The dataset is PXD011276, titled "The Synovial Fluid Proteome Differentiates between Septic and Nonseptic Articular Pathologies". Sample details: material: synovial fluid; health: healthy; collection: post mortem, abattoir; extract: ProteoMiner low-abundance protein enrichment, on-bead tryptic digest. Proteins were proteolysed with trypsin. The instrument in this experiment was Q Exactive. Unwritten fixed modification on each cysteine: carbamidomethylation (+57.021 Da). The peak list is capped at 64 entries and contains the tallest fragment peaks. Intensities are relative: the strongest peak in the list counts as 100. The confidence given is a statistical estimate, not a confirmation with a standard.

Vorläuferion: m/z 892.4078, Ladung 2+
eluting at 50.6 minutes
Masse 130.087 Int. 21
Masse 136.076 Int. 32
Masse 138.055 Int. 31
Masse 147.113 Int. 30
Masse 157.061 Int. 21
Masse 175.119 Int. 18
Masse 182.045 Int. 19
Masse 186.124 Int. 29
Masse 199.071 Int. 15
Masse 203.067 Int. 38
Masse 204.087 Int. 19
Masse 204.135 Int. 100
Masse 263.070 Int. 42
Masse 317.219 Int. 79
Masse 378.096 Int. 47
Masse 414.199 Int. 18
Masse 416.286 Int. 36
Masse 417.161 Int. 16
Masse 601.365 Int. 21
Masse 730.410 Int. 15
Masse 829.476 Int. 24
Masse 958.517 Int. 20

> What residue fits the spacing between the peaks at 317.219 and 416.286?
A difference of 99.067 is observed; it matches valine (V), residue mass 99.068.

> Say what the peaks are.
130.087: y1-NH3, 147.113: y1, 186.124: y2-H2O, 203.067: b2, 204.135: y2, 263.070: internal DM[Oxidation], 317.219: y3, 378.096: internal DM[Oxidation]D, 414.199: internal VENA, 416.286: y4, 417.161: b4, 601.365: y6, 730.410: y7, 829.476: y8, 958.517: y9

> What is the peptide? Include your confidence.
1) SDVDM[Oxidation]DFEVENAVLGK (99%)